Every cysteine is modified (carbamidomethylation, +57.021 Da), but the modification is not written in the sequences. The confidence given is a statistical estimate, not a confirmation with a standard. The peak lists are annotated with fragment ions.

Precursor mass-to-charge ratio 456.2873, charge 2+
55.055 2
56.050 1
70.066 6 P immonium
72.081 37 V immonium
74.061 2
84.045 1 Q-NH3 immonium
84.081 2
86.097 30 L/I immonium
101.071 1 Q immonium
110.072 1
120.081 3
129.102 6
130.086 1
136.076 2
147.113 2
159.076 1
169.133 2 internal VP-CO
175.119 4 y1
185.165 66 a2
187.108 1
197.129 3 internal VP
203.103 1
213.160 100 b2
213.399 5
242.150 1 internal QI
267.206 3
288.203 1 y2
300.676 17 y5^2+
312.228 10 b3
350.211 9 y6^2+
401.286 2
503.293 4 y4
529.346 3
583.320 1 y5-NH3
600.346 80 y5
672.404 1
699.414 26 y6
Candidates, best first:
1. VIVPSQIR 98%
Mods: none | Calculated monoisotopic mass: 910.5600 Da | Intensity explained: 91% | Bond coverage: 5 of 7 | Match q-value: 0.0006 | Residues the ladder does not order: V1-I2, S5-Q6

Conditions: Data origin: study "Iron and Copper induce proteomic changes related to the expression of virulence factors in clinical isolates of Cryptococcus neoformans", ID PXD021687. Biological source: Cryptococcus neoformans VNI. Sample details: strain: clinical isolate 2807 (VNI); material: cytoplasmic protein extract of yeast cells; medium: minimal medium. enzyme=trypsin. Source instrument: Q Exactive HF.